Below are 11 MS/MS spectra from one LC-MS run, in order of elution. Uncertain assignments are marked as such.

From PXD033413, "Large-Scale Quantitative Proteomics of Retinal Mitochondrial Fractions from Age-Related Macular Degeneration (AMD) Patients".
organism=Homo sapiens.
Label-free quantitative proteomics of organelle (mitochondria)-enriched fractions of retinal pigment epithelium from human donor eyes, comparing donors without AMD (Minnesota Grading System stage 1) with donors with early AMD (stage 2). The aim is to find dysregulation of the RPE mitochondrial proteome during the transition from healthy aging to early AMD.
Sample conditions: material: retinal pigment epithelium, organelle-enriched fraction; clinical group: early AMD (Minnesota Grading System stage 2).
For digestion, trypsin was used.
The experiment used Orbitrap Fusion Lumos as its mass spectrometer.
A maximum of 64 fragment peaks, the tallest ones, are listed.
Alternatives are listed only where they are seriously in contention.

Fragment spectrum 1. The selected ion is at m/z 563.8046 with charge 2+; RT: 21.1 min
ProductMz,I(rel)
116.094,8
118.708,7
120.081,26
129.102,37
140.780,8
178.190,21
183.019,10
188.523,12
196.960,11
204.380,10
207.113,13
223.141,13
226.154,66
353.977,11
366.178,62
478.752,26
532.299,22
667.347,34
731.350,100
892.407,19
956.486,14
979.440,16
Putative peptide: VAPKPPQM[Oxidation]SR (prob. 0.60)
Labelled peaks: 731.350 y6; 366.178 y6²⁺; 478.752 y8²⁺; 956.486 y8

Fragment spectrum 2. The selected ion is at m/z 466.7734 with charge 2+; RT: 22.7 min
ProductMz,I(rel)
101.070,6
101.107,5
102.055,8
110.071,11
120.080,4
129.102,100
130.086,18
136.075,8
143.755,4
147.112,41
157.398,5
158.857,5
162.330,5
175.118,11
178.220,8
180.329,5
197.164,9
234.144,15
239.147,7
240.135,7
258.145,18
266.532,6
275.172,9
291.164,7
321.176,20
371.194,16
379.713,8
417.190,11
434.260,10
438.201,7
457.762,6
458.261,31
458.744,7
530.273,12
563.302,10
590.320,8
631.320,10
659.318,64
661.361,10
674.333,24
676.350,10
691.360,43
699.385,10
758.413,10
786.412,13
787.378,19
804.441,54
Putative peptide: KLQELSSK (prob. 0.99)
PTMs: none | Formula: C40H73N11O14 | Order taken from the database: none
Labelled peaks: 129.102 y1-H2O; 804.441 y7; 691.360 y6; 147.112 y1; 458.261 precursor-NH3²⁺; 674.333 y6-NH3; 321.176 y3; 130.086 y1-NH3; 371.194 internal LQE; 234.144 y2; 434.260 y4; 563.302 y5; 102.055 immonium E; 101.070 immonium Q; 101.107 a1

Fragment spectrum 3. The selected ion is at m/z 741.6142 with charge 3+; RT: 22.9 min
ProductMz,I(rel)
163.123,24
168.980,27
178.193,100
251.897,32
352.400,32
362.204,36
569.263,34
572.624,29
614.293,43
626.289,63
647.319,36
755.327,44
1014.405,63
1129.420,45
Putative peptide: LC[Carbamidomethyl]NGVQDC[Carbamidomethyl]M[Oxidation]DGSDEGPHC[Carbamidomethyl]R (prob. 0.90)
PTMs: carbamidomethylation on C2, carbamidomethylation on C8, oxidation on M9 and carbamidomethylation on C18 | Formula: C83H131N29O35S4 | Order taken from the database: L1-M9, G11-D13, P16-R19
Labelled peaks: 626.289 y5; 1014.405 y9; 1129.420 y10; 755.327 y6; 569.263 y4

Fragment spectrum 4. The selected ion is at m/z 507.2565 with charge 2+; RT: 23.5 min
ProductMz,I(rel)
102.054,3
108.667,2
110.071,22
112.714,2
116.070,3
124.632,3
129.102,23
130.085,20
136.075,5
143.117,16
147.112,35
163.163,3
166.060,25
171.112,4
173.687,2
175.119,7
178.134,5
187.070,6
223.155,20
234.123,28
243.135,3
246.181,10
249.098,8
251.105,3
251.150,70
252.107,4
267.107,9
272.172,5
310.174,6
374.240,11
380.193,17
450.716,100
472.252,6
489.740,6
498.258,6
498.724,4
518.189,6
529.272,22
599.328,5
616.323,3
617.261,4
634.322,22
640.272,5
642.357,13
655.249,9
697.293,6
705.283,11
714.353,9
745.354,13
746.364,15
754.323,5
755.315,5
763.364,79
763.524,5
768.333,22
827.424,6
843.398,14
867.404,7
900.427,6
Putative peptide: LHEMEGAVK (prob. 0.99)
PTMs: none | Formula: C43H72N12O14S | Order taken from the database: M4-E5
Labelled peaks: 450.716 y8²⁺; 763.364 y7; 251.150 b2; 147.112 y1; 129.102 y1-H2O; 634.322 y6; 110.071 immonium H; 768.333 b7; 130.085 y1-NH3; 223.155 a2; 380.193 b3; 143.117 internal AV-CO; 745.354 y7-H2O; 374.240 y4; 246.181 y2; 267.107 internal HE; 249.098 internal HE-H2O; 867.404 b8; 900.427 y8; 187.070 internal EG; 697.293 b6; 640.272 b5; 171.112 internal AV; 102.054 immonium E

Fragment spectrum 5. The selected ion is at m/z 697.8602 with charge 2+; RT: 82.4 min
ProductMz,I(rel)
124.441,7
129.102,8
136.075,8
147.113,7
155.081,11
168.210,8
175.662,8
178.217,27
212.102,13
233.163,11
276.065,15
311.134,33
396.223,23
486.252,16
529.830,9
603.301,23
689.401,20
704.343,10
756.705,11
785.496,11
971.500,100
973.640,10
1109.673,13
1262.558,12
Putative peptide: [Gln->pyro-Glu]-QAAGIPGITPTEEK (prob. 0.90)
PTMs: cyclisation to pyroglutamate on the N-terminus | Formula: C61H99N15O22 | Order taken from the database: Q1-G4, P6-I8, P10-E13
Labelled peaks: 971.500 y9; 311.134 b4; 603.301 y5; 486.252 y9²⁺; 155.081 a2; 704.343 y6; 129.102 y1-H2O; 147.113 y1

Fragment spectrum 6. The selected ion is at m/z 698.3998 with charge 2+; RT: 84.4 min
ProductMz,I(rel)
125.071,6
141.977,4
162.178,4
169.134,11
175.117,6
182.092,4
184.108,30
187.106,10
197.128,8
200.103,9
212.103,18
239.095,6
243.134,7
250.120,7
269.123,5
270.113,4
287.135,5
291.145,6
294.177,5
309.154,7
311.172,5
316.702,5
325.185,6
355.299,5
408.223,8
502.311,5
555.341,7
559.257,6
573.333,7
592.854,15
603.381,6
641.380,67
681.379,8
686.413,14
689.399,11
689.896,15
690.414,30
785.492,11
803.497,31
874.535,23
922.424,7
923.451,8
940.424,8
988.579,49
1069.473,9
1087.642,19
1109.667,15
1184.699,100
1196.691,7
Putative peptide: NPPVNAISTTLLR (prob. 0.99)
PTMs: none | Formula: C61H106N18O19 | Order taken from the database: T9-L12
Labelled peaks: 1184.699 y11; 641.380 y12²⁺; 988.579 y9; 803.497 y7; 690.414 y6; 184.108 a2; 874.535 y8; 1087.642 y10; 212.103 b2; 592.854 y11²⁺; 689.896 precursor-H2O²⁺ iso1; 785.492 y7-H2O; 689.399 precursor-H2O²⁺; 169.134 internal PV-CO; 408.223 b4; 197.128 internal PV; 309.154 b3; 175.117 y1; 603.381 y5; 291.145 b3-H2O; 311.172 internal PVN

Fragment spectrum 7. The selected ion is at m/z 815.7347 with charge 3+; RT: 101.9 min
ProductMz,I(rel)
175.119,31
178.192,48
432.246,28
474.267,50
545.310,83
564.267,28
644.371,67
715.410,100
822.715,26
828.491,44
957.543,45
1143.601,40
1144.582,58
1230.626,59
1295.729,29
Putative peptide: ELQEM[Oxidation]VQAQAASGEELAVAVAER (prob. 0.90)
PTMs: oxidation on M5 | Formula: C101H169N29O39S | Order taken from the database: E1-A11, G13-E14, V20-E22
Labelled peaks: 715.410 y7; 545.310 y5; 644.371 y6; 1230.626 y12; 474.267 y4; 957.543 y9; 828.491 y8; 1143.601 y11; 175.119 y1

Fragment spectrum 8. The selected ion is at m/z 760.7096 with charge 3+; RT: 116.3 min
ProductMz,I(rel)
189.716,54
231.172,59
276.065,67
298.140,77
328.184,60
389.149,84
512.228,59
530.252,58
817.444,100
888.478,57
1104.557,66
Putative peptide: DC[Carbamidomethyl]LVLNQGYLSEAGASLVDQK (prob. 0.90)
PTMs: carbamidomethylation on C2 | Formula: C97H158N26O35S | Order taken from the database: D1-C2, V4-L10, S11-E12, G14-K21
Labelled peaks: 817.444 y8; 389.149 b3; 276.065 b2; 1104.557 y11; 888.478 y9

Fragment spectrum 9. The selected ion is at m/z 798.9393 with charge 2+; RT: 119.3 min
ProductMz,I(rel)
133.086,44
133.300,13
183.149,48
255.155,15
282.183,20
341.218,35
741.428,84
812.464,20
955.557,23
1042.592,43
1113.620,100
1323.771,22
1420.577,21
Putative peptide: WSPIASTLPELVQR (prob. 0.90)
PTMs: none | Formula: C73H117N19O21 | Order taken from the database: W1-S2, P3-I4, T7-L8, P9-R14
Labelled peaks: 1113.620 y10; 741.428 y6; 1042.592 y9; 341.218 internal LVQ; 955.557 y8; 1323.771 y12; 282.183 internal PIA

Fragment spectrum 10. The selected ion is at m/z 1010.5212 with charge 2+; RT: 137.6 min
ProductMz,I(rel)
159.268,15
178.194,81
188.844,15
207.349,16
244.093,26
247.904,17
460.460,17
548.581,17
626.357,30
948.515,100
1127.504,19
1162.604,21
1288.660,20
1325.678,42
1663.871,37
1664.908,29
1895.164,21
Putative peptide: QDIPAGLYVDPYELASLR (prob. 0.90)
PTMs: none | Formula: C92H142N22O29 | Order taken from the database: Q1-D2, P4-L7, V9-D10, P11-R18
Labelled peaks: 948.515 y8; 1325.678 y11; 1663.871 y15; 244.093 b2; 1162.604 y10

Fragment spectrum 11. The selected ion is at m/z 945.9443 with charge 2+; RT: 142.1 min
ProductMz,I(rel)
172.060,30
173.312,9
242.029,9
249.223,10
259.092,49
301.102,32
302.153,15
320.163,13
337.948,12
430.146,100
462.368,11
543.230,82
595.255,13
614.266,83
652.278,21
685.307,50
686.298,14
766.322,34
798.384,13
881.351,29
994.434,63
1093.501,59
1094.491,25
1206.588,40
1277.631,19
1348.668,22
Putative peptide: HVEMTSLC[Carbamidomethyl]AHWQVHR (prob. 0.60)
Labelled peaks: 1093.501 y8; 685.307 b6; 1206.588 y9; 798.384 b7